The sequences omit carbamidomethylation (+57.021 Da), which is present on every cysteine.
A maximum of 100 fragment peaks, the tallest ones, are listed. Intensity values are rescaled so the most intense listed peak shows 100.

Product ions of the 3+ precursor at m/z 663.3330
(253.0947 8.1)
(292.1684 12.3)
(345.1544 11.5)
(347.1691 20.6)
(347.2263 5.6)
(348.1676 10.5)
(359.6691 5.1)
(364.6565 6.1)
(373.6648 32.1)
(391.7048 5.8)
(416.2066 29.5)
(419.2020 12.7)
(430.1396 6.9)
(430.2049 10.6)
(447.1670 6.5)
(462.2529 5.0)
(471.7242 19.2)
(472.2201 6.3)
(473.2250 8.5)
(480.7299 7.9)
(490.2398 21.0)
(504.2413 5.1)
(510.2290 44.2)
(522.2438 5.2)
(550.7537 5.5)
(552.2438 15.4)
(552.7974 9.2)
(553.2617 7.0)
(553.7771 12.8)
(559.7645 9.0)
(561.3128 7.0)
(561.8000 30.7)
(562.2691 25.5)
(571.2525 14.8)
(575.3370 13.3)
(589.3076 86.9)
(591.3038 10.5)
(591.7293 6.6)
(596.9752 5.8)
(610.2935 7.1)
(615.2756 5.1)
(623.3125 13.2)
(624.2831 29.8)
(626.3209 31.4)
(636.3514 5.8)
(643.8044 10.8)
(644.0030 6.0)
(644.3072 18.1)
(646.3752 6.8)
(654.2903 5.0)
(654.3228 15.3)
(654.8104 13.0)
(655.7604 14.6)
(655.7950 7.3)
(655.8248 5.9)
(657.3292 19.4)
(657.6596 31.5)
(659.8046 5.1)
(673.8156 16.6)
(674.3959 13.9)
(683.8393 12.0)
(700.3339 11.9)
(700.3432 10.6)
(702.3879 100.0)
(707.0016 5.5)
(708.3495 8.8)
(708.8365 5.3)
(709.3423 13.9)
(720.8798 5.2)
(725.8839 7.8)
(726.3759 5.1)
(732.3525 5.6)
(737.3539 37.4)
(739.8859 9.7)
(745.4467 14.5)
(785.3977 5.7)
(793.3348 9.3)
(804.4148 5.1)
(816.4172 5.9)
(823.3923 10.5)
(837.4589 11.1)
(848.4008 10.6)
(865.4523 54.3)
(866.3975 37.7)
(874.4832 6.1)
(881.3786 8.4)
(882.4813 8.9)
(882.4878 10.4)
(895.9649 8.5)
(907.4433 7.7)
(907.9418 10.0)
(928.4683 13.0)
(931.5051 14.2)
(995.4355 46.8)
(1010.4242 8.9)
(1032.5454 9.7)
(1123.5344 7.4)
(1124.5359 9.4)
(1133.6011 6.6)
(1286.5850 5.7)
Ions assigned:
| m/z | ion |
|---|---|
| 347.1691 | y3 |
| 510.2290 | y4 |
| 623.3125 | y5 |
| 737.3539 | y6 |
| 866.3975 | y7 |
| 995.4355 | y8 |
| 1123.5344 | y9 |
| 562.2691 | y9++ |
| 1286.5850 | y10 |
| 643.8044 | y10++ |
| 700.3432 | y11++ |
| 785.3977 | y13++ |
| 419.2020 | b3 |
| 490.2398 | b4 |
| 589.3076 | b5 |
| 702.3879 | b6 |
| 865.4523 | b7 |
| 561.8000 | b9++ |
| 626.3209 | b10++ |
| 739.8859 | b12++ |
| 907.4433 | b15++ |
| 553.2617 | y9-H2O++ |
| 907.9418 | y15-NH3++ |
| 552.7974 | b9-H2O++ |
| 561.3128 | a5 |
| 674.3959 | a6 |
| 837.4589 | a7 |
| 657.3292 | precursor-H2O+++ |
| 657.6596 | precursor-NH3+++ |
| 1124.5359 | y9 13C |
Possible identities:
- RFN(deam)AVIYKEENLYGDR, 0.98
PTMs: deamidation on N3
Calculated monoisotopic mass: 1986.9799 Da
Share of listed intensity explained: 52%
Backbone bonds with an ion: 12 of 15
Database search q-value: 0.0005
Precursor neutral mass: 1986.977 Da
Stretches of unproven order: R1-N3, G14-D15

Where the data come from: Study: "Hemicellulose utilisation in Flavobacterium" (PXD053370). The sample comes from Flavobacterium sp. F52. The sample: strain: DSM2064 (UW101); material: whole cells; medium: minimal A medium with glucose. Digestion of the proteins employed trypsin. The instrument was Orbitrap Fusion.